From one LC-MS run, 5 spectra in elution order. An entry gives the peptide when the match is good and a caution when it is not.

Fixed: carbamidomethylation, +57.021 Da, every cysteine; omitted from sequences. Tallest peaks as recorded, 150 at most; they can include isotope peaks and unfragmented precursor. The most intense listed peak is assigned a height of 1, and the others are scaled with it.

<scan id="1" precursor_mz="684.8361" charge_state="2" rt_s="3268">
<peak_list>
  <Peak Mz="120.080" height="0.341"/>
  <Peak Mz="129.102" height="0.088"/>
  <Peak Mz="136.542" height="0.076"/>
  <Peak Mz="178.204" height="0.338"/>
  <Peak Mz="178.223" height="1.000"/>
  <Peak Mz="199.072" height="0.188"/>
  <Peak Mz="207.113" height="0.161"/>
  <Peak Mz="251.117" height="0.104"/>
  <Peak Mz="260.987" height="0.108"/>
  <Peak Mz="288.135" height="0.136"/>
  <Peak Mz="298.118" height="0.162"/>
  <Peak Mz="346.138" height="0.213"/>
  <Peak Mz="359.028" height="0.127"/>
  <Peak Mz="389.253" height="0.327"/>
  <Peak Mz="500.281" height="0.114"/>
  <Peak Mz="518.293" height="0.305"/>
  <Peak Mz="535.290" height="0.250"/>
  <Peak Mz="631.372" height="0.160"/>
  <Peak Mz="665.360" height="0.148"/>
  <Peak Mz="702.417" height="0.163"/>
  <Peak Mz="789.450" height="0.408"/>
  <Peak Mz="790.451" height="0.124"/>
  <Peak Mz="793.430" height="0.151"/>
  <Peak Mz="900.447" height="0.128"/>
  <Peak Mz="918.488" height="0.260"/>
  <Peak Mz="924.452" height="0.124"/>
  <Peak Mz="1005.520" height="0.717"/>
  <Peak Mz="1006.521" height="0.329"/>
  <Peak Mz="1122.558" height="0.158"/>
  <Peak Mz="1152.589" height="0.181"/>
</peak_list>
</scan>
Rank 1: [+42.0106]-SSFSESALEK[+114.0429]K (95%)
Mods: acetylation on the N-terminus and a diglycine remnant of ubiquitin on K10; Formula: C58H93N15O23; Error: +0.6 ppm; Share of listed intensity explained: 55%
Identified fragments:
immonium F 120.080
y1-H2O 129.102
b2-H2O 199.072
b3-H2O 346.138
y2 389.253
y3-H2O 500.281
y3 518.293
y4 631.372
y5 702.417
y6 789.450
y6 isotope 790.451
y7 918.488
y8 1005.520
y8 isotope 1006.521
y9 1152.589

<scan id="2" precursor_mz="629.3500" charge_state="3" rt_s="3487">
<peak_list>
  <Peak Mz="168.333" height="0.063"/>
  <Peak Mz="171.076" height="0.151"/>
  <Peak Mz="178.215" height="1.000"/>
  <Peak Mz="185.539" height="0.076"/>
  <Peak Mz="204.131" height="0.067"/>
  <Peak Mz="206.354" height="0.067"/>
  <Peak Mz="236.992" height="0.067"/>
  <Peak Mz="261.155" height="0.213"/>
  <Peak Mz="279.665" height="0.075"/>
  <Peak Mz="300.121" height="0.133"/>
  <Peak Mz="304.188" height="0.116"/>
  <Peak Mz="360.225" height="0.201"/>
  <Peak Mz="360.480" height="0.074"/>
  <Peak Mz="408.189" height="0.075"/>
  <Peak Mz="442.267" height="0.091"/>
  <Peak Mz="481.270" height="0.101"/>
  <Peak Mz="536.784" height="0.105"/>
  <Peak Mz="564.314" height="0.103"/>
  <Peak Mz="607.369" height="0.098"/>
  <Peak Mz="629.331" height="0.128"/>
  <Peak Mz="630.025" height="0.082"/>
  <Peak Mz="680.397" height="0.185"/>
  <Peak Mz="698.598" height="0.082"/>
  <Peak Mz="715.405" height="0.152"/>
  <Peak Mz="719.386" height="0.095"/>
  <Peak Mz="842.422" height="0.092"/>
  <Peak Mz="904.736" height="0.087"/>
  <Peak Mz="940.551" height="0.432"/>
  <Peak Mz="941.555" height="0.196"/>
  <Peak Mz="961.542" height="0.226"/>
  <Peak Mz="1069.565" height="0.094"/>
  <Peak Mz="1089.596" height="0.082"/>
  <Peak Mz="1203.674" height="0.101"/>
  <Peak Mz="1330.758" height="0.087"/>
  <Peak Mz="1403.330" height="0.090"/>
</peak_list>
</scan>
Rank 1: GGQTIVQLQKETGATIK[+114.0429] (70%) / GGQTIVQLQK[+114.0429]ETGATIK (15%)
Same sequence; the site is what is uncertain.
Identified fragments under the best match:
y1 261.155
QTIV internal 442.267
y8++ 481.270
y9-NH3++ 536.784
y12++ 715.405
y8 961.542
y9 1089.596
y11 1330.758

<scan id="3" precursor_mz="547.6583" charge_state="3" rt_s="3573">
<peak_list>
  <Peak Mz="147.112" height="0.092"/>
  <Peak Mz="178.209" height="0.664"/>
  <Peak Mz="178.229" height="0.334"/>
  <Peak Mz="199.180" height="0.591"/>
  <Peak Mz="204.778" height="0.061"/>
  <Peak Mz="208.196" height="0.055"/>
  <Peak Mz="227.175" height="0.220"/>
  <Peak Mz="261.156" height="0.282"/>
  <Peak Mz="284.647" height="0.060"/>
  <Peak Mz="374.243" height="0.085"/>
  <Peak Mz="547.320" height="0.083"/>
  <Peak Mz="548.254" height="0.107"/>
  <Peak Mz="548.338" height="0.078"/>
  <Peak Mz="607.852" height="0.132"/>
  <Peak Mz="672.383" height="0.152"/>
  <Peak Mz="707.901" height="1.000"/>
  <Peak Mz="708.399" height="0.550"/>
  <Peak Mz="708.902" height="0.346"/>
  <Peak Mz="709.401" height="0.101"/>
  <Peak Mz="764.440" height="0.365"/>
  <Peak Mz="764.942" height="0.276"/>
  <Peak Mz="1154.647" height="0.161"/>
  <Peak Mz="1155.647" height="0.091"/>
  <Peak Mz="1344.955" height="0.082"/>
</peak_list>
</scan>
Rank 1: LLAEK[+114.0429]LKEEVINK (70%) / LLAEKLK[+114.0429]EEVINK (25%)
Same sequence; the site is what is uncertain.
Identified fragments under the best match:
y1 147.112
a2 199.180
b2 227.175
y2 261.156
y3 374.243
y9++ 607.852
y10++ 672.383
y11++ 707.901
y11++ isotope 708.399
y11++ 2nd isotope 708.902
y11++ 3rd isotope 709.401
y12++ 764.440
y12++ isotope 764.942

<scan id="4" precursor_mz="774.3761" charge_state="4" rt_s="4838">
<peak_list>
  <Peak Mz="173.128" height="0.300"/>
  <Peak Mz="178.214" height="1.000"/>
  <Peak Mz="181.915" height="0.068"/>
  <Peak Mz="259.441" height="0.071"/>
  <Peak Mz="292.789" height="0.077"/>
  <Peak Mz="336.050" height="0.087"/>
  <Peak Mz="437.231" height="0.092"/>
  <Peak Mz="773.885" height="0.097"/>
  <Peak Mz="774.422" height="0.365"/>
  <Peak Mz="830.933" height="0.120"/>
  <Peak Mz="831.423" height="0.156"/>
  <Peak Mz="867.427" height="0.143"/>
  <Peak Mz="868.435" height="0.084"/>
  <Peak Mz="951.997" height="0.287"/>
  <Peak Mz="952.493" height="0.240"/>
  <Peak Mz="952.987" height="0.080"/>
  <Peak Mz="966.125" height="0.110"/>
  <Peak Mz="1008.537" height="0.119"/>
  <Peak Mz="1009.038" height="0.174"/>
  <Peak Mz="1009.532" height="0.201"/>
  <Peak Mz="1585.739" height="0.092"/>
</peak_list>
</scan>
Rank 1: SLM[+15.9949]DSDDDALLK[+114.0429]SQHINTLGQFWTTK (60%)
Identified fragments:
a2 173.128
y14++ 830.933
y7 867.427
y7 isotope 868.435
y15++ 951.997
y15++ isotope 952.493
y15++ 2nd isotope 952.987
y16++ 1008.537
y16++ isotope 1009.038
y16++ 2nd isotope 1009.532
b14-CH4SO 1585.739

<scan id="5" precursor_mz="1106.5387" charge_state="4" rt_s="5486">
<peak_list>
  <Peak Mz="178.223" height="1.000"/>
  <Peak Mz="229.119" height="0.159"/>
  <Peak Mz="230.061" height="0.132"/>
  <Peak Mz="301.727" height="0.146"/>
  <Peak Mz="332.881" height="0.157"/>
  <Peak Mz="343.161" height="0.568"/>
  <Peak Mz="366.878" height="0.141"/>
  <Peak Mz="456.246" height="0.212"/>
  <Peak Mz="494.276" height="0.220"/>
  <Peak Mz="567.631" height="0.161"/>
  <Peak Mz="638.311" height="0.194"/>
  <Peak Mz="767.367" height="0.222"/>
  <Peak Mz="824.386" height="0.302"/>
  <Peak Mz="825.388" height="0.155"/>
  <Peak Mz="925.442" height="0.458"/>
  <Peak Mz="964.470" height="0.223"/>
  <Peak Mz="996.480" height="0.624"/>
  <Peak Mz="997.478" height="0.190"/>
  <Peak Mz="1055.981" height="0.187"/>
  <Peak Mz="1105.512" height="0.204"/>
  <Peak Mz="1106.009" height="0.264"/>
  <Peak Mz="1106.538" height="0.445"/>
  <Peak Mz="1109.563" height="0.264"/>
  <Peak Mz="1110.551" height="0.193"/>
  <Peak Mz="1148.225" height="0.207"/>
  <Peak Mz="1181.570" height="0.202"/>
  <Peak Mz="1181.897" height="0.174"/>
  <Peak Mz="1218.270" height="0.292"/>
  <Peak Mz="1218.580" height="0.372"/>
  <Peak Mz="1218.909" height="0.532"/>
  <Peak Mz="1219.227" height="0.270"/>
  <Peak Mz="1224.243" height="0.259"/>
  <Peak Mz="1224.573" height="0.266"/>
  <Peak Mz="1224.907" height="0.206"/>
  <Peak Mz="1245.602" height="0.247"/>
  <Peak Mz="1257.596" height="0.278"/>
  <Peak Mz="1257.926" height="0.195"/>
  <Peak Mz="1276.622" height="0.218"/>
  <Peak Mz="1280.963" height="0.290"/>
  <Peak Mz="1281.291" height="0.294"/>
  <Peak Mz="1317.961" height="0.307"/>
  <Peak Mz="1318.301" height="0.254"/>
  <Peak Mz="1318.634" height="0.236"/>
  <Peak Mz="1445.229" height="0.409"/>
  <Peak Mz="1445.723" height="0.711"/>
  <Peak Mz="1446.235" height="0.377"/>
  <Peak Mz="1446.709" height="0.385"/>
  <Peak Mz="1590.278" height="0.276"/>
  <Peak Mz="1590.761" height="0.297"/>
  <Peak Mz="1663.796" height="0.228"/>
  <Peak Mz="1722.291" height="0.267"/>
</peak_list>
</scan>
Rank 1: VENLQAVQTDFSSDPLQK[+114.0429]VVCFNHDNTLLATGGTDGYVR (90%)
Mods: a diglycine remnant of ubiquitin on K18; Formula: C190H296N54O66S; Error: +1.6 ppm; Share of listed intensity explained: 40%
Identified fragments:
b2 229.119
b3 343.161
b4 456.246
y4 494.276
b6-NH3 638.311
y7 767.367
y8 824.386
y8 isotope 825.388
y9 925.442
y10 996.480
y10 isotope 997.478
y19++ 1055.981
p++++ 1106.538
y11 1109.563
b11 1245.602
y25++ 1445.229
y25++ isotope 1445.723
y25++ 2nd isotope 1446.235

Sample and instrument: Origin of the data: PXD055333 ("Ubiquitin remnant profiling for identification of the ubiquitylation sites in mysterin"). In terms of species, the sample is from Homo sapiens. The sample: strain: HEK293T; material: cells; genotype: mysterin ATPase mutant (K2426A/K2775A) overexpression; extract: K-ε-GG ubiquitin remnant peptide enrichment. Proteolytic enzyme: trypsin. Acquired on Orbitrap Fusion Lumos with HCD.